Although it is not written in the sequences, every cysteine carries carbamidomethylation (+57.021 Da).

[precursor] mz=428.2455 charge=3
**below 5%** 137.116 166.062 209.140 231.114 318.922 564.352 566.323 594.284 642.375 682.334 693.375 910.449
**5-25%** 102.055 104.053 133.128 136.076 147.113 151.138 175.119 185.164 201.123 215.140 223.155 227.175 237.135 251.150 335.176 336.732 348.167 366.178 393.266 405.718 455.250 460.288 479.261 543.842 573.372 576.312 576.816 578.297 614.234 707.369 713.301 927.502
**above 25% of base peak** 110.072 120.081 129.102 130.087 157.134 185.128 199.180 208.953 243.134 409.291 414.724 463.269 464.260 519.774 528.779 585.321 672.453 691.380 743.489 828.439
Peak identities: imm(E) (102.055); imm(M) (104.053); imm(H) (110.072); y1-H2O (129.102); y1-NH3 (130.087); y1 (147.113); a2 (199.180); internal VH-CO (209.140); internal LE-CO (215.140); internal HI-CO (223.155); b2 (227.175); internal VH (237.135); internal LE (243.134); internal HI (251.150); y3 (335.176); internal EVH-H2O (348.167); internal EVH (366.178); y7-H2O(2+) (405.718); y7(2+) (414.724); y8-H2O(2+) (455.250); y4 (463.269); y8(2+) (464.260); internal LEVH (479.261); y9-H2O(2+) (519.774); y9(2+) (528.779); y10-H2O(2+) (576.312); y10-H2O(2+) iso1 (576.816); y5 (578.297); y10(2+) (585.321); y6 (691.380); y7 (828.439); y8 (927.502)
Ranked matches: {"ILEVHIDKGMK": "near certain, 99%"}
Mods: none
Molecular formula: C57H99N15O16S
Calculated monoisotopic mass: 1281.7115 Da
Error: +2.5 ppm
Explained intensity: 66%
Bond coverage: 9 of 10
Protein: DnaJ homolog subfamily A member 1 (DNAJA1, P31689)
Residues: 207-217
Measured neutral mass: 1281.715 Da

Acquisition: Organism(s): Homo sapiens. Sample conditions: extract: whole proteome; method: triplex SILAC (light/medium/heavy), basic reversed-phase fractionation, Q Exactive; silac mix: light DMSO, medium lenalidomide 1 uM, heavy lenalidomide 10 uM; fraction: 09. Protein cleavage by trypsin. Peptide fragmentation: HCD.